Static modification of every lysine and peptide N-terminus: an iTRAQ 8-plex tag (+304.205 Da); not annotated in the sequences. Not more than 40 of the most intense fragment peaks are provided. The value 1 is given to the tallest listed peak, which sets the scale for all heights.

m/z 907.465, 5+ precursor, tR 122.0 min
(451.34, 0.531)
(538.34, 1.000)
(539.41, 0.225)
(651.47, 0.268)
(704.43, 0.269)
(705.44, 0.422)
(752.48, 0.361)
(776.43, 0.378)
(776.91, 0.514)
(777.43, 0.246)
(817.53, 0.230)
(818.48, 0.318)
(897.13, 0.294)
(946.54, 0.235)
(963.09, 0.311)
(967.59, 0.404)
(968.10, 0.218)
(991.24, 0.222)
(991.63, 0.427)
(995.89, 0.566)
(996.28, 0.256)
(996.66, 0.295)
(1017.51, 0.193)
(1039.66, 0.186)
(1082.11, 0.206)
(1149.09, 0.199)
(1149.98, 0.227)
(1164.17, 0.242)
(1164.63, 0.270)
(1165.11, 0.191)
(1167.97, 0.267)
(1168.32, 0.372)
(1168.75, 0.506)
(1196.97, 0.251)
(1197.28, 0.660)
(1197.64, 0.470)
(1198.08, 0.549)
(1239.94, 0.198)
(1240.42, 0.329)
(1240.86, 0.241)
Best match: VDN[+0.9840]ALQSGNSQESVTEQDSKDSTYSLSSTLTLSK, probability 40%; else VDNALQSGN[+0.9840]SQESVTEQDSKDSTYSLSSTLTLSK, probability 20%; else VDNALQ[+0.9840]SGNSQESVTEQDSKDSTYSLSSTLTLSK, probability 20%; else VDNALQSGNSQESVTEQDSKDSTYSLSSTLTLSK isolated at M+1, probability 5%
The 1 Da shift has two readings: isotope or deamidation.
Neutral mass: 4532.289 Da
Fragment matches for the first candidate:
(451.34, 0.531) (y1)
(538.34, 1.000) (y2)
(539.41, 0.225) (y2 13C)
(651.47, 0.268) (y3)
(704.43, 0.269) (n/a)
(705.44, 0.422) (b4)
(752.48, 0.361) (y4)
(776.43, 0.378) (n/a)
(776.91, 0.514) (n/a)
(777.43, 0.246) (n/a)
(817.53, 0.230) (n/a)
(818.48, 0.318) (b5)
(897.13, 0.294) (n/a)
(946.54, 0.235) (b6)
(963.09, 0.311) (n/a)
(967.59, 0.404) (n/a)
(968.10, 0.218) (n/a)
(991.24, 0.222) (n/a)
(991.63, 0.427) (n/a)
(995.89, 0.566) (y22+++)
(996.28, 0.256) (n/a)
(996.66, 0.295) (n/a)
(1017.51, 0.193) (n/a)
(1039.66, 0.186) (n/a)
(1082.11, 0.206) (n/a)
(1149.09, 0.199) (n/a)
(1149.98, 0.227) (n/a)
(1164.17, 0.242) (n/a)
(1164.63, 0.270) (n/a)
(1165.11, 0.191) (n/a)
(1167.97, 0.267) (y27+++)
(1168.32, 0.372) (n/a)
(1168.75, 0.506) (n/a)
(1196.97, 0.251) (y28+++)
(1197.28, 0.660) (n/a)
(1197.64, 0.470) (n/a)
(1198.08, 0.549) (n/a)
(1239.94, 0.198) (n/a)
(1240.42, 0.329) (n/a)
(1240.86, 0.241) (n/a)

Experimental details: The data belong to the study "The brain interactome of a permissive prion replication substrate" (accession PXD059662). Organism: Mus musculus. Sample conditions: material: brain; treatment: in vivo formaldehyde crosslinking (transcardiac perfusion); extract: anti-PrP immunoprecipitation eluate (HuM-D18 Fab), tryptic peptides. Enzymatic digestion was performed using trypsin. Instrument = Orbitrap Fusion; fragmentation = CID. Expect fragment mass errors of up to 0.5 m/z.